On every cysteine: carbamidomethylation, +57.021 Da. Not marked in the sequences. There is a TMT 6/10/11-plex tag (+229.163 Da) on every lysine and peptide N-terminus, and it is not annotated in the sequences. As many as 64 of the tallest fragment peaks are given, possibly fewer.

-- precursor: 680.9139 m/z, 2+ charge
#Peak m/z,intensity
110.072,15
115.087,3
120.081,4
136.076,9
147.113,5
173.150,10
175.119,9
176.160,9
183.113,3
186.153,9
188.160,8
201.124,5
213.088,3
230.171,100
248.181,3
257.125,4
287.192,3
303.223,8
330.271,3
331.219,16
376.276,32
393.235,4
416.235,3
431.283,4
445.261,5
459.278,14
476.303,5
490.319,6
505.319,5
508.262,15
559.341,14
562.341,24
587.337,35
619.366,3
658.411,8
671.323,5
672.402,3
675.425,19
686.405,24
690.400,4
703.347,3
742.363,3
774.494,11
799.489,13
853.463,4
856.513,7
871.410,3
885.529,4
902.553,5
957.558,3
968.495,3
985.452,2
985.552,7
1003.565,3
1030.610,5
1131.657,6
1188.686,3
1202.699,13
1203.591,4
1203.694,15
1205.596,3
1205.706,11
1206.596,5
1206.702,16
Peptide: TQQVLGEK, 99%
Mods: only the fixed ones
Chemical formula: C54[13C]8H107N13[15N]2O18
Backbone bonds with an ion: 7 of 7
Residues the ladder does not order: none
Ions assigned: 230.171 intact tag; 257.125 int(QQ); 303.223 a1; 331.219 b1; 376.276 y1; 431.283 a2; 459.278 b2; 505.319 y2; 559.341 a3; 562.341 y3; 587.337 b3; 658.411 a4; 672.402 parent-17^2; 675.425 y4; 686.405 b4; 774.494 y5; 799.489 b5; 856.513 b6; 885.529 y6-17; 902.553 y6; 957.558 a7; 985.552 b7; 1030.610 y7

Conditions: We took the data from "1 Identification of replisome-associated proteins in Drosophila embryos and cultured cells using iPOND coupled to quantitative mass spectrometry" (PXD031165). The sample analysed here came from Drosophila melanogaster. Conditions of this sample: extract: iPOND streptavidin pull-down of EdU-labelled nascent chromatin; multiplexed conditions: EdU pulse and thymidine chase replicates. Protein cleavage by trypsin. Fragmentation technique: HCD.